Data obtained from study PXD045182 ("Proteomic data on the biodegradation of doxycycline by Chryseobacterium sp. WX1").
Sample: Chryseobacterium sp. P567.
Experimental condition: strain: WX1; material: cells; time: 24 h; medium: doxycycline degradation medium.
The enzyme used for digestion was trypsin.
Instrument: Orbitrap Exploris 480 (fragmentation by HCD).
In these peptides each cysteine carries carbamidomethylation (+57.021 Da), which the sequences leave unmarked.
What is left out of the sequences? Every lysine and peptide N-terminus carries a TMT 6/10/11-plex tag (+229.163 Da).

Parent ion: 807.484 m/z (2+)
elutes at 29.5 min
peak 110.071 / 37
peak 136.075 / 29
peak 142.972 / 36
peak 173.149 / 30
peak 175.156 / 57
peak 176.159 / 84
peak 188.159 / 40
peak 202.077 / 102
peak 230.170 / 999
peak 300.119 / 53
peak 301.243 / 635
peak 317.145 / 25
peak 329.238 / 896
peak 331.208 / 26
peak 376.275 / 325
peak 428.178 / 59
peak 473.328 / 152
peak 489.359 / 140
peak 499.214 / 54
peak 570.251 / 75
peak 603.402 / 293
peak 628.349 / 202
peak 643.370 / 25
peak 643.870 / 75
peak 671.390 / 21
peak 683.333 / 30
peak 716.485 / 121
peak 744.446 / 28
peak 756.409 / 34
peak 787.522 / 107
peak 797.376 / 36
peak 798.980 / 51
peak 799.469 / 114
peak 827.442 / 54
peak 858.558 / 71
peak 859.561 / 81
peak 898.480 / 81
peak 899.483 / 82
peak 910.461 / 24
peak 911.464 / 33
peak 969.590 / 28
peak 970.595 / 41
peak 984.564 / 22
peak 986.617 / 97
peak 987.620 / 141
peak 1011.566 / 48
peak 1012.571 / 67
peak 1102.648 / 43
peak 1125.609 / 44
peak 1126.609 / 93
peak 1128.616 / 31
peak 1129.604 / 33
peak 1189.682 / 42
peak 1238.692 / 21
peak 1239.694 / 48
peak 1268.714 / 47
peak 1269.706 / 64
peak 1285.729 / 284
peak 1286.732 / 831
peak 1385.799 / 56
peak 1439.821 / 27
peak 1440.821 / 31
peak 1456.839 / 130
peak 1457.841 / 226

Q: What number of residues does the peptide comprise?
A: Residue count: 11.

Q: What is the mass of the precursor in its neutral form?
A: A neutral mass of 1612.953 Da follows from (m/z − 1.00728) × 2.

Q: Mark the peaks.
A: {"230.170": "intact tag", "300.119": "int. PSD", "301.243": "a1", "329.238": "b1", "376.275": "y1", "428.178": "int. PSDQ", "489.359": "y2", "499.214": "int. PSDQA", "570.251": "int. PSDQAA", "603.402": "y3", "628.349": "b4", "643.370": "y10^2", "716.485": "y4", "756.409": "b5", "787.522": "y5", "827.442": "b6", "858.558": "y6", "898.480": "b7", "899.483": "b7+i", "969.590": "y7-17", "986.617": "y7", "1011.566": "b8", "1125.609": "b9", "1238.692": "b10", "1268.714": "y10-17", "1285.729": "y10"}

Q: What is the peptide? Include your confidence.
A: VPSDQAAINIK - 99%

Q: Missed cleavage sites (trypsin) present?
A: No.

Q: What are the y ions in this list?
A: y1, y2, y3, y4, y5, y6, y7 and y10.

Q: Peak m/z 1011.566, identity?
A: The ion at m/z 1011.566 is b8, corresponding to the first 8 residues (VPSDQAAI), charge 1+.